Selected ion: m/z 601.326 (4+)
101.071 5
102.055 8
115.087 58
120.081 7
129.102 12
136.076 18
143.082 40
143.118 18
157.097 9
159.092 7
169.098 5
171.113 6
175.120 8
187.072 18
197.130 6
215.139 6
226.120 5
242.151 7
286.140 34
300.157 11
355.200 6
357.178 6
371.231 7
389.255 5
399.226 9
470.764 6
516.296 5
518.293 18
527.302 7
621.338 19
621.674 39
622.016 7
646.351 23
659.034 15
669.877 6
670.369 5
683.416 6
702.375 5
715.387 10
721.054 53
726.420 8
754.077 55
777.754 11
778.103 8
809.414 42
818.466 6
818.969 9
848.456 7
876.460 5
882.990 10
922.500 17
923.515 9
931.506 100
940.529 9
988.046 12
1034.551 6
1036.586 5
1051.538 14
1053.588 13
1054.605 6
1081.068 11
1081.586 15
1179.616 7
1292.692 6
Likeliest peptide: AAVGELPEKSKLQEIYQELTR
Estimated probability: 0.99
Alternatives: n/a
Modifications: none; Matched intensity: 81%; Bonds covered: 16 of 20; Stretches of unproven order: G4-E5, K9-K11, L19-T20
Peaks accounted for:
101.071,imm(Q)
102.055,imm(E)
115.087,a2
129.102,internal VG-28
136.076,imm(Y)
143.082,b2
143.118,internal AV-28
157.097,internal VG
171.113,internal AV
175.120,y1
187.072,internal GE
197.130,internal LT-18
215.139,internal LT
242.151,b3
286.140,internal VGE
300.157,internal GEL
355.200,internal PEK
357.178,internal AVGE
389.255,y3
399.226,internal VGEL
518.293,y4
621.338,y15^3
621.674,y15^3 iso1
646.351,y5
659.034,y16^3
702.375,y11-17^2
721.054,y18^3
754.077,y19^3
777.754,y20^3
809.414,y6
818.466,y13^2
818.969,y13^2 iso1
882.990,y14^2
922.500,y7
931.506,y15^2
988.046,y16^2
1051.538,y8
1081.068,y18^2
1179.616,y9
1292.692,y10

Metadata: The biological material was derived from Homo sapiens. Proteins were digested with trypsin. Fragmented by HCD.